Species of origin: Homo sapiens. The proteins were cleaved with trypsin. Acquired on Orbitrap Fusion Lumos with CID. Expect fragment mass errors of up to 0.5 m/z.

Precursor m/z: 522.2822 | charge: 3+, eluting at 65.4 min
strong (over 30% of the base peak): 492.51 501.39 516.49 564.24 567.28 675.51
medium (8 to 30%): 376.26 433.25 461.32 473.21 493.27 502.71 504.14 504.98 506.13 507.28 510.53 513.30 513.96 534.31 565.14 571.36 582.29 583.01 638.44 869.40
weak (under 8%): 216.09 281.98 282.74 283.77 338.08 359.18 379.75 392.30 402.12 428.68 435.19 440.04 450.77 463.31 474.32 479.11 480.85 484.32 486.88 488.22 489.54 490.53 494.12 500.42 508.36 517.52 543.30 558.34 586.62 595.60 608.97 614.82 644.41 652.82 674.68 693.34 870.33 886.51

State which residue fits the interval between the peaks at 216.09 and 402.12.
The spacing comes out at 186.03. That corresponds to tryptophan (W), residue mass 186.08.

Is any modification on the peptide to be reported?
Yes. Mods: a TMT 6/10/11-plex tag on K6.

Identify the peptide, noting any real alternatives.
NTWELK[+229.1629]PEYR, 99%

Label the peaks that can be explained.
338.08 is y2 +YR; 564.24 is y4 +PE; 461.32 is y5++ +K[+229.1629]; 582.29 is y7++ +EL; 675.51 is y8++ +W; 216.09 is b2 +NT; 402.12 is b3 +W; 644.41 is b5 +EL; 501.39 is b6++ +K[+229.1629]; 513.30 is b4-H2O; 492.51 is b6-H2O++; 516.49 is p-H2O+++; 565.14 is y4 isotope

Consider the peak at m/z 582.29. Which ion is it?
m/z 582.29 = y7++; the last 7 residues (ELKPEYR), charge 2+.

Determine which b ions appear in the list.
b2, b3, b5 and b6.

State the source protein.
General transcription factor IIF subunit 2 (GTF2F2, P13984), residues 231 to 240.

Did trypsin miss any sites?
None were missed.